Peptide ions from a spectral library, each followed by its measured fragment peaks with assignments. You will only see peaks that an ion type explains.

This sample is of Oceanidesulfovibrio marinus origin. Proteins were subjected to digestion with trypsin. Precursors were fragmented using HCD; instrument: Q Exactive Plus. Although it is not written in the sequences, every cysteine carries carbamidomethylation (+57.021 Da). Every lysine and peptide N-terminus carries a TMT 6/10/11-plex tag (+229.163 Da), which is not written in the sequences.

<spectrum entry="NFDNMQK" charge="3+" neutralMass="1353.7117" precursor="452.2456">
<mz>720.352 606.309 504.334 491.281 487.309 376.276 344.213 244.157 230.170 120.081 104.053 101.071</mz>
<intensity>53 43 49 19 31 100 18 10 59 19 37 8</intensity>
<ion>"b4" "b3" "y2" "b2" "y2-NH3" "y1" "b1" "y2-NH3^2+" "intact tag" "imm F" "imm M" "imm Q"</ion>
</spectrum>
Match probability: 0.99

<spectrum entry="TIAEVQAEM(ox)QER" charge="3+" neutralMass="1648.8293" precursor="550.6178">
<mz>907.393 890.370 871.507 843.396 779.335 743.451 715.337 708.297 644.381 644.300 616.386 579.254 515.339 515.260 445.196 444.301 432.220 331.217 304.161 290.131 230.170 175.119 158.092 112.087 102.055 101.071</mz>
<intensity>8 5 5 8 20 18 25 9 100 11 10 9 29 8 8 17 7 4 4 3 11 29 5 5 11 16</intensity>
<ion>"y7" "y7-NH3" "b6" "y7-CH4SO" "y6" "b5" "y6-CH4SO" "y5" "b4" "y5-CH4SO" "a4" "y4" "b3" "y4-CH4SO" "y7-H2O^2+" "b2" "y3" "b1" "y2" "y4^2+" "intact tag" "y1" "y1-NH3" "imm R-NH3" "imm E" "imm Q"</ion>
</spectrum>
Match probability: 0.99